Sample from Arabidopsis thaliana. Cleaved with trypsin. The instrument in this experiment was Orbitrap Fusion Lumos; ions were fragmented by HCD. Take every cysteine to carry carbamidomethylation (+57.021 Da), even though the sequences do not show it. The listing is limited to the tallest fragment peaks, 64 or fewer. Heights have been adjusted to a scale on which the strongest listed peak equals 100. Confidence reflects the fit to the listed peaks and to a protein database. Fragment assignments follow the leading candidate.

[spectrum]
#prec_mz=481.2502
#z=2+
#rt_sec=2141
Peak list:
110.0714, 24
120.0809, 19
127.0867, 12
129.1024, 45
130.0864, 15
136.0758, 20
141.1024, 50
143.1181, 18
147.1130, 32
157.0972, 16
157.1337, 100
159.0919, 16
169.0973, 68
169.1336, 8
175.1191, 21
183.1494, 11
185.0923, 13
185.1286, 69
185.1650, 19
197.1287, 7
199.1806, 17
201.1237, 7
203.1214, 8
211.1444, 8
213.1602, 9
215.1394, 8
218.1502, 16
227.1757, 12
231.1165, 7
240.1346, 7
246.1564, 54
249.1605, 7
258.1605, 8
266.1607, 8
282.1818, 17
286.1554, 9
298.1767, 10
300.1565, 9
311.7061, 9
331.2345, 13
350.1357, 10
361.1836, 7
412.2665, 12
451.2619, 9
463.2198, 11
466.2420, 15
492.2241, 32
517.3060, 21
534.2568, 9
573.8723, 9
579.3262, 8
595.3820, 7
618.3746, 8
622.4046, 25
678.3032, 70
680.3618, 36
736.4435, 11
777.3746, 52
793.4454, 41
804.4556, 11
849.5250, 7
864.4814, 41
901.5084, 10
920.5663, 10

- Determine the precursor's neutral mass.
  960.486 Da, where the mass equals 2 times (m/z − 1.00728).

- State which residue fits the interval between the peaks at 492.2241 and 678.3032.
  The gap comes to 186.0791. The residue that fits is tryptophan (W), residue mass 186.0793.

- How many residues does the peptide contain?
  8 residues long.

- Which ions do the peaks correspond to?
  m/z 157.13: a(2)
m/z 159.09: imm. W
m/z 175.12: y(1)
m/z 185.13: b(2)
m/z 246.16: y(2)
m/z 361.18: y(3)
m/z 492.22: y(4)
m/z 678.30: y(5)
m/z 777.37: y(6)

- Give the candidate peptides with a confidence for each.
  AIVWMDAR
Chance of being right: 0.99
Looks chimeric with: SPLLLALNPIHKK, charge 3, m/z 481.97; its peaks: y(1) 147.11, b(2) 185.09, b(3) 298.18, y(3) 412.27, b(6) 595.38, y(5) 622.40, y(6) 736.44, y(8) 920.57